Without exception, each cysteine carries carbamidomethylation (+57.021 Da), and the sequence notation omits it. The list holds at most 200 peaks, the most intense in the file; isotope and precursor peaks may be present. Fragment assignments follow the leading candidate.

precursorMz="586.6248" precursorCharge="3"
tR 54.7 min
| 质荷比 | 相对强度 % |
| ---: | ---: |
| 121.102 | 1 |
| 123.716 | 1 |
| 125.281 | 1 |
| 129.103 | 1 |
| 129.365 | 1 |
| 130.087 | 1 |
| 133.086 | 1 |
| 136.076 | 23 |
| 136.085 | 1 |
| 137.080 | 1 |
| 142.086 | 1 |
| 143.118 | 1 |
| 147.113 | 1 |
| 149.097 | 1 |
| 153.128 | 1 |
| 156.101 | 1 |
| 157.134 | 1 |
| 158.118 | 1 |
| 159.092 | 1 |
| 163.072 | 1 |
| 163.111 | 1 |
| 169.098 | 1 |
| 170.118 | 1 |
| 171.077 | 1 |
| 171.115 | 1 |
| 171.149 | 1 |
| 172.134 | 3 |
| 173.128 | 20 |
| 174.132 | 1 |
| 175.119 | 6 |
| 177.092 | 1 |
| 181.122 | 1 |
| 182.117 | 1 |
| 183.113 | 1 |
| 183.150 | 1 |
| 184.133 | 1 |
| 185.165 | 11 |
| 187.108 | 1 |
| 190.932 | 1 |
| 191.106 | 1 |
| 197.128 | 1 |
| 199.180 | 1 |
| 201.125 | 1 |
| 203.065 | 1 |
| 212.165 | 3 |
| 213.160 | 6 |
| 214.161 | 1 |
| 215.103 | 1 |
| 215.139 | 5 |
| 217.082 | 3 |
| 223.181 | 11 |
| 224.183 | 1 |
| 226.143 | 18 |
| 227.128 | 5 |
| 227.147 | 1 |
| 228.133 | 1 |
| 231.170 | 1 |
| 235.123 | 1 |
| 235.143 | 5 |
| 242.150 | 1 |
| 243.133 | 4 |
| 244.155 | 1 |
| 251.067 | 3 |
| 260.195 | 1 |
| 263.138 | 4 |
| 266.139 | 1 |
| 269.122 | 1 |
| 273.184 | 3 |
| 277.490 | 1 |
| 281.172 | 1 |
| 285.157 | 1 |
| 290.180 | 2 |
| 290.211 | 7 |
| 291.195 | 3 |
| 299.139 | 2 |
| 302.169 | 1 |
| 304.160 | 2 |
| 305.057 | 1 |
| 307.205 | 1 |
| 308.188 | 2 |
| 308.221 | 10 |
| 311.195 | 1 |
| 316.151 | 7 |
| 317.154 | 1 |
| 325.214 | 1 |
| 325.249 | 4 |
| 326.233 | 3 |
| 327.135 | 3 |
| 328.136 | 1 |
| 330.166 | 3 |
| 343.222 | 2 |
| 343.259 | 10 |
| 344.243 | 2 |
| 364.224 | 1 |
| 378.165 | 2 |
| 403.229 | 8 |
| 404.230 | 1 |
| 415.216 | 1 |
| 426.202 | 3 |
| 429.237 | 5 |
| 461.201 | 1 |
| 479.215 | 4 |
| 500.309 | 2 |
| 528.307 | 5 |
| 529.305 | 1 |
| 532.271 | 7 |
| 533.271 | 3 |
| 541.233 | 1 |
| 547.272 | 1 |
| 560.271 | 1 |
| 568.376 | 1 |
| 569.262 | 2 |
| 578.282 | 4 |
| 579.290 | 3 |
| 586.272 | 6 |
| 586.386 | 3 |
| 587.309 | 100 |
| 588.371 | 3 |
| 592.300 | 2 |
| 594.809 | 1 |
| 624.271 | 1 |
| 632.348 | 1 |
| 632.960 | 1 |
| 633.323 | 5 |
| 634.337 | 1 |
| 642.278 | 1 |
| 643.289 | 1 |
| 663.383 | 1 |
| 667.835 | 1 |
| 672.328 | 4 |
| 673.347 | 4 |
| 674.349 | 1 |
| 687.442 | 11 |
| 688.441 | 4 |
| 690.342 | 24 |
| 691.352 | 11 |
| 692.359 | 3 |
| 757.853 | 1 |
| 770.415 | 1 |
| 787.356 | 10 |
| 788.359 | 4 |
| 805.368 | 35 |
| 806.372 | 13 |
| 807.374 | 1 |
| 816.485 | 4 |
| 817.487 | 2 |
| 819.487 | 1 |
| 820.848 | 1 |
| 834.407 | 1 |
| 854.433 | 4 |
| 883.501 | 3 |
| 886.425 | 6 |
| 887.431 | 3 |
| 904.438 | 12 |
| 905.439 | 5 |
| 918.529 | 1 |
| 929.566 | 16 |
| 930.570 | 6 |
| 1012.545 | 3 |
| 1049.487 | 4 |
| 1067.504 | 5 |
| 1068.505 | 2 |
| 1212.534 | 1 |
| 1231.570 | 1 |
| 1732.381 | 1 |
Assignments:
175.119 → y1
304.160 → y2
403.229 → y3
532.271 → y4
633.323 → y5
690.342 → y6
805.368 → y7
904.438 → y8
1067.504 → y9
213.160 → b2
429.237 → b4
528.307 → b5
854.433 → b7
672.328 → y6-H2O
787.356 → y7-H2O
886.425 → y8-H2O
1049.487 → y9-H2O
1212.534 → y10-H2O
673.347 → b6-H2O
185.165 → a2
500.309 → a5
187.108 → int. DV-CO
197.128 → int. IT-H2O
215.103 → int. DV
215.139 → int. IT
217.082 → int. TD
235.143 → int. VY-CO
263.138 → int. VY
299.139 → int. YY-CO
316.151 → int. TDV
327.135 → int. YY
330.166 → int. ITD
378.165 → int. DVY
426.202 → int. VYY
479.215 → int. TDVY
541.233 → int. DVYY
136.076 → immonium Y
137.080 → immonium Y 13C
214.161 → b2 13C
317.154 → int. TDV 13C
328.136 → int. YY 13C
404.230 → y3 13C
529.305 → b5 13C
533.271 → y4 13C
674.349 → b6-H2O 13C
788.359 → y7-H2O 13C
806.372 → y7 13C
807.374 → y7 13C2
887.431 → y8-H2O 13C
905.439 → y8 13C
1068.505 → y9 13C
Shortlist:
  VITDVYYVDGTEVER (prob. 99%)
Calculated monoisotopic mass: 1756.8519 Da | Mass error: +0.4 ppm | Share of listed intensity explained: 43% | Cleavages seen: 12 of 14 | Protein match: TP53-binding protein 1 (TP53BP1, Q12888) | Position in protein: 1253-1267 | Protein's organism: Homo sapiens | Precursor neutral mass: 1756.853 Da

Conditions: The sample was prepared from Homo sapiens. Conditions of this sample: strain: U2OS; treatment: untreated; time: 0 h; extract: His10-SUMO-2 conjugate purification (denaturing). Protein cleavage by trypsin. Fragmented using HCD.